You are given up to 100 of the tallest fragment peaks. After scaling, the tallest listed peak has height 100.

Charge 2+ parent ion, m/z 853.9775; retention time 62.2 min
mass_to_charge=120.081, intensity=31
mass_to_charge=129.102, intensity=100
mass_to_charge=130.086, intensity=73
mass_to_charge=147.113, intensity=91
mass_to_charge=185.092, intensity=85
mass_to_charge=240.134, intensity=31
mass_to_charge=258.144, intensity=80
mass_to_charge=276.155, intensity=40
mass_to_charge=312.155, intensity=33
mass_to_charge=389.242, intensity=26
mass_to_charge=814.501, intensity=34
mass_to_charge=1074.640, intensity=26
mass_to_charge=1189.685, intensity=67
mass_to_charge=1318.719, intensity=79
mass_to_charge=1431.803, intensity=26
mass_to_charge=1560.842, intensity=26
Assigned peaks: 147.11 y1 +K | 276.16 y2 +E | 389.24 y3 +I | 814.50 b7 | 1074.64 b9 +LF | 1189.69 b10 +D | 1318.72 b11 +E | 1431.80 b12 +I | 1560.84 b13 +E | 129.10 y1-H2O | 130.09 y1-NH3 | 258.14 y2-H2O | 120.08 imm(F)
Peptide call: RKPFSVVLFDEIEK
Certainty: 0.90
Error: +0.1 ppm
Cleavages seen: 6 of 13
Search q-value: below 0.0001
Residues whose order the peaks leave open: R1-V7, L8-F9

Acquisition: The sample derives from Microbacterium sp. Sample conditions: strain: HG3. Proteolytic enzyme: trypsin. Acquisition instrument: Q Exactive HF.